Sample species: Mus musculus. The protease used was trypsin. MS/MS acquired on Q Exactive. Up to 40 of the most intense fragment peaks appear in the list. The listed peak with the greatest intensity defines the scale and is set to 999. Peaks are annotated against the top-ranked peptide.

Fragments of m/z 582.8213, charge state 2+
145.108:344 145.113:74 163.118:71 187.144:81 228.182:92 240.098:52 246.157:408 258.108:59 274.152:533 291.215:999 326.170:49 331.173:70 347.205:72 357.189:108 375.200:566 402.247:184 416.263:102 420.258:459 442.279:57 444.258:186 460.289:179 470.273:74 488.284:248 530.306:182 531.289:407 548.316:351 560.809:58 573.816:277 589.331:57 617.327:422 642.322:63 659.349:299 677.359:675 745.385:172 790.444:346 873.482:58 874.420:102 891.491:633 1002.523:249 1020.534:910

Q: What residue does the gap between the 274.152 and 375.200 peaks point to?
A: Subtraction gives 101.048, which matches the residue mass of threonine (T) (101.048).

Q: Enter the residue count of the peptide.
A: 7 residues in total.

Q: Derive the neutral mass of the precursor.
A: Take the m/z, subtract 1.00728, multiply what remains by 2, and you get 1163.628 Da.

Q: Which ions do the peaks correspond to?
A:
- 145.108: whole tag
- 240.098: int EQ-H2O
- 246.157: a1
- 258.108: int EQ
- 274.152: b1
- 291.215: y1
- 347.205: a2
- 357.189: b2-H2O
- 375.200: b2
- 402.247: y2-H2O
- 420.258: y2
- 460.289: a3
- 470.273: b3-H2O
- 488.284: b3
- 530.306: y3-H2O
- 531.289: y3-NH3
- 548.316: y3
- 573.816: precursor-H2O++
- 589.331: a4
- 617.327: b4
- 659.349: y4-H2O
- 677.359: y4
- 745.385: b5
- 790.444: y5
- 873.482: y6-H2O
- 874.420: b6
- 891.491: y6

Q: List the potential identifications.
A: [iTRAQ4plex]-ETIEQEK[iTRAQ4plex] - very high

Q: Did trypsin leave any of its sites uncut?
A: None were missed.